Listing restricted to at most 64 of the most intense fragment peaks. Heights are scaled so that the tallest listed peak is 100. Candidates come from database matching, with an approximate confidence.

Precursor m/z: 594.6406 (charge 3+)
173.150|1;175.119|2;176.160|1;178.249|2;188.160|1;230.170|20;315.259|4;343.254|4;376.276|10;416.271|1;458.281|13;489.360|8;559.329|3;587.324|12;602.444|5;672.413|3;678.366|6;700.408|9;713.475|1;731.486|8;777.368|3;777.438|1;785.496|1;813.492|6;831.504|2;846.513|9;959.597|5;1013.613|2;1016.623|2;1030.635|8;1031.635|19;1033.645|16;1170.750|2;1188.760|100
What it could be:
  (tmt)-SVFDVLDGEEMRR, 0.90
Modified residues: a TMT 6/10/11-plex tag on the N-terminus
Elemental formula: C73[13C]4H125N20[15N]O25S
Theoretical neutral mass: 1780.8981 Da
Precursor mass error: +1.1 ppm
Share of listed intensity explained: 11%
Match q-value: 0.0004
Protein's organism: Homo sapiens
Precursor neutral mass: 1780.900 Da
Residues whose order the peaks leave open: S1-V2, F3-D4, L6-D7, G8-R12
Assigned peaks:
173.150|1 ?;175.119|2 y1;176.160|1 ?;178.249|2 ?;188.160|1 ?;230.170|20 tag ion;315.259|4 ?;343.254|4 ?;376.276|10 ?;416.271|1 b2;458.281|13 ?;489.360|8 ?;559.329|3 ?;587.324|12 ?;602.444|5 ?;672.413|3 ?;678.366|6 b4;700.408|9 ?;713.475|1 ?;731.486|8 ?;777.368|3 y6;777.438|1 b5;785.496|1 ?;813.492|6 ?;831.504|2 ?;846.513|9 ?;959.597|5 ?;1013.613|2 ?;1016.623|2 ?;1030.635|8 ?;1031.635|19 ?;1033.645|16 ?;1170.750|2 ?;1188.760|100 ?

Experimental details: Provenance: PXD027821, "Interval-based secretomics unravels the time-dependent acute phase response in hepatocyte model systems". Biological source: Homo sapiens. Protease: trypsin. MS/MS acquired on Q Exactive.